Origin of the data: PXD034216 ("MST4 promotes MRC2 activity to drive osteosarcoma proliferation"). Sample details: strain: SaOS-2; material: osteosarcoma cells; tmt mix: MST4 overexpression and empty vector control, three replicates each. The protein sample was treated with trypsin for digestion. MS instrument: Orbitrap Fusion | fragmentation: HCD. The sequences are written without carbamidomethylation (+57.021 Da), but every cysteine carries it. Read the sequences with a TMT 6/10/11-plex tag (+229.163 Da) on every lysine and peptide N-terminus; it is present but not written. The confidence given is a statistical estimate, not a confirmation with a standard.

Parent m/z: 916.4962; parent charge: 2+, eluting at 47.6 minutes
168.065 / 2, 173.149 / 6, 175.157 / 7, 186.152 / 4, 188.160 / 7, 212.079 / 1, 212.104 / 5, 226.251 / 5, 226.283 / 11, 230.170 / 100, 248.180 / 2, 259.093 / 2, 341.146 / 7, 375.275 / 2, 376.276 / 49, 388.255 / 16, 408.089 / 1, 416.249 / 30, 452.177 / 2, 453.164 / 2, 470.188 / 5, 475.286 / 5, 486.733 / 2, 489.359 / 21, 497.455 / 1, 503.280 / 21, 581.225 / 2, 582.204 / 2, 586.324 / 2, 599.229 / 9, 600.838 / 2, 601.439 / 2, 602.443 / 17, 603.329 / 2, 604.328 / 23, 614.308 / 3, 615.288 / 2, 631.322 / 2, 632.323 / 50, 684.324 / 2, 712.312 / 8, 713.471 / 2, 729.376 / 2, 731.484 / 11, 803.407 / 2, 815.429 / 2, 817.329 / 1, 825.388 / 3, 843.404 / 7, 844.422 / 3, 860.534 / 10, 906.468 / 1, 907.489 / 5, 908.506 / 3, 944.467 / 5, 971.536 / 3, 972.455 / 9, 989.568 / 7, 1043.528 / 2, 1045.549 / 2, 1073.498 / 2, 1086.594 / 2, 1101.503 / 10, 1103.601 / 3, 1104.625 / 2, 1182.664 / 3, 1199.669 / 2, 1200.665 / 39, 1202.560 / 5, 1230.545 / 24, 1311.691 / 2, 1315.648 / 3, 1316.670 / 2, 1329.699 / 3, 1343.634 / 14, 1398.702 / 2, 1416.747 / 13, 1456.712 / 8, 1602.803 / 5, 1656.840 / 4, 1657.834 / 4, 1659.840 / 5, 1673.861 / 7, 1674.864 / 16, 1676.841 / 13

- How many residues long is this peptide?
  Residues: 11.

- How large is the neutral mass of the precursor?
  1830.978 Da = 2 × (m/z − 1.00728).

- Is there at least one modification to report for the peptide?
  The answer is no.

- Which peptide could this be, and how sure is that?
  WSEPNEEELIK, 99%

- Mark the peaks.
  212.104 → internal PN
230.170 → cleaved tag
259.093 → internal EE
341.146 → internal EPN
376.276 → y1
388.255 → a1
416.249 → b1
470.188 → internal EPNE
475.286 → a2
489.359 → y2
503.280 → b2
599.229 → internal PNEEE
600.838 → y8++
602.443 → y3
604.328 → a3
614.308 → b3-H2O
632.323 → b3
712.312 → internal PNEEEL
713.471 → y4-H2O
729.376 → b4
731.484 → y4
860.534 → y5
907.489 → precursor-H2O++
944.467 → a6
972.455 → b6
989.568 → y6
1086.594 → y7-NH3
1101.503 → b7
1182.664 → y8-H2O
1200.665 → y8
1230.545 → b8
1311.691 → y9-H2O
1329.699 → y9
1343.634 → b9
1416.747 → y10
1456.712 → b10

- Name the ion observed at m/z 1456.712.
  Identity of m/z 1456.712: b10 - the first 10 residues (WSEPNEEELI), charge 1+.

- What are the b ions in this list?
  b1, b2, b3, b4, b6, b7, b8, b9 and b10.

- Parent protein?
  Flap endonuclease 1 (FEN1, P39748), residues 298 to 308.

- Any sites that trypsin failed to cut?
  Zero missed sites.